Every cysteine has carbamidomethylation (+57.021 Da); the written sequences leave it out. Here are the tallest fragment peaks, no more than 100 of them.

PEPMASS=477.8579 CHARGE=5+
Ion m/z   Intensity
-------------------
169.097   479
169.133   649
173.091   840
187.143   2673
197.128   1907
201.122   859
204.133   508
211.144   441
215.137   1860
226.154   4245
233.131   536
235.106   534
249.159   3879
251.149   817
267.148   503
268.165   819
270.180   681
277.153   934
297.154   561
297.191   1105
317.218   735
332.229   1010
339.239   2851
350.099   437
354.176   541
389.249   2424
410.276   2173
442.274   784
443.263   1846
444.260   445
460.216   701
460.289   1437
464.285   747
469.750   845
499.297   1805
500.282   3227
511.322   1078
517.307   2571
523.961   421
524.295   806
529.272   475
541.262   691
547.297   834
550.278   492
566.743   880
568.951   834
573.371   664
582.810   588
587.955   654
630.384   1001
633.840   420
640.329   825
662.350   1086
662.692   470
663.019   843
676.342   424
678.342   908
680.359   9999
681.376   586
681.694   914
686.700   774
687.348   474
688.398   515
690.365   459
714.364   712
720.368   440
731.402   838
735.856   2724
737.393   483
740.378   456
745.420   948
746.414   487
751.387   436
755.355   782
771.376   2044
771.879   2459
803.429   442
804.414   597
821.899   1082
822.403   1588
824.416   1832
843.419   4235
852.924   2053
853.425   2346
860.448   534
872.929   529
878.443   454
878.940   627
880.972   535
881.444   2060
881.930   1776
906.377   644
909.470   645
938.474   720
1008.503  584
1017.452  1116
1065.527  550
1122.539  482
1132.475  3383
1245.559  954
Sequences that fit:
* LTAPKIPEGEKVDFDDIQK[GG]K 85%
* LTAPKIPEGEKVDFDDIQKK[GG] 5%
These differ only in where the modification sits.
Formula: C106H173N27O35; Monoisotopic mass: 2384.2587 Da; Matched intensity: 32%; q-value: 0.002; Taxon: Mus musculus
Identified fragments, taking the likeliest candidate: 187.14 [a_2] | 197.13 [b_2-18] | 215.14 [b_2] | 268.17 [b_3-18] | 297.19 [int(APK)] | 339.24 [int(PKI)] | 389.25 [y_2] | 410.28 [int(APKI)] | 499.30 [y_3-18] | 500.28 [y_3-17] | 511.32 [b_5] | 517.31 [y_3] | 541.26 [int(PEGEK)] | 587.96 [y_14^3] | 630.38 [y_4] | 640.33 [int(PEGEKV)] | 681.38 [b_13-17^2] | 745.42 [y_5] | 843.42 [y_6-17] | 860.45 [y_6] | 872.93 [y_14-17^2] | 878.44 [b_16^2] | 878.94 [b_16^2+i] | 881.44 [y_14^2] | 1122.54 [y_8]

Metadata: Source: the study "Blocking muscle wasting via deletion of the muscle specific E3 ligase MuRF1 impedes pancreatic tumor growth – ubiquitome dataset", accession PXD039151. Sample organism: Mus musculus. Protease for the digest: trypsin. Acquired on Orbitrap Fusion Lumos with HCD.